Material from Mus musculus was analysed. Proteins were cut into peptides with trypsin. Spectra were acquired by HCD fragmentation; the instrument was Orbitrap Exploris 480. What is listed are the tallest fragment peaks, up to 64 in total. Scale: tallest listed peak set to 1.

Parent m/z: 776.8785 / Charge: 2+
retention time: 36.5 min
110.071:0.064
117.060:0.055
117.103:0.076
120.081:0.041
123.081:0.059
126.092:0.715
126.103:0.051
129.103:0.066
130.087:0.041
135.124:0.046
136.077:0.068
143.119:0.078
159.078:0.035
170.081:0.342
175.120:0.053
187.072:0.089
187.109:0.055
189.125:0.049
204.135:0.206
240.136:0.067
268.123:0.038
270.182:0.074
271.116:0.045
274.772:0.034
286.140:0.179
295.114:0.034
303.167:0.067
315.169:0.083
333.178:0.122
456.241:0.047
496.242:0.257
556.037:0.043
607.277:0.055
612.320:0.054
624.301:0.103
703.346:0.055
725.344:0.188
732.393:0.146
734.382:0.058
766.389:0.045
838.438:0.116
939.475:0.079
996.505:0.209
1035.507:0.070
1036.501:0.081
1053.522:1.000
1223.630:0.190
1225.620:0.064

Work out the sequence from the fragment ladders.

Precursor (2+) at m/z 776.8785: neutral mass 1551.742 Da.

Stepping through the y ions from the C-terminus, beginning from water plus a proton (19.018):
y2 204.135: +185.117 = a gap consistent with G + K
y3 333.178: +129.043 = E
y4 496.242: +163.064 = Y
y5 624.301: +128.059 = Q
y6 725.344: +101.043 = T
y7 838.438: +113.094 = L/I
y8 939.475: +101.037 = T
y9 996.505: +57.030 = G
y10 1053.522: +57.017 = G
Final y -> MH+: 499.23 = a gap that this step does not resolve

Take a proton (1.007) as the start and read the b series from the N-terminus:
b 187.072: +186.065 = a gap consistent with W, or A + D, or E + G
b 286.140: +99.068 = V

Between the cleavages of b 286.140 and y 1053.522, by the precursor mass: 214.10 = a gap consistent with D + V

Result: [186.065 Da]V[214.10 Da]GGTLTQYE[185.117 Da], incomplete where a mass is shown. Mass does not tell L from I, so L stands for either.

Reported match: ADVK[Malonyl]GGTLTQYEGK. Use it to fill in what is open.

186.065 = AD (calculated 186.064)
214.10 = K[Malonyl] (calculated 214.095)
185.117 = GK (calculated 185.116)
The peptide's calculated mass is 1551.742 Da.

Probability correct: 99%
Assigned peaks: [(129.103, "y1-H2O"), (130.087, "y1-NH3"), (136.077, "Imm-Y"), (159.078, "a2"), (187.072, "b2"), (187.109, "y2-NH3"), (204.135, "y2"), (286.140, "b3"), (315.169, "y3-H2O"), (333.178, "y3"), (496.242, "y4"), (607.277, "y5-NH3"), (624.301, "y5"), (725.344, "y6"), (838.438, "y7"), (939.475, "y8"), (996.505, "y9"), (1035.507, "y10-H2O"), (1036.501, "y10-NH3"), (1053.522, "y10")]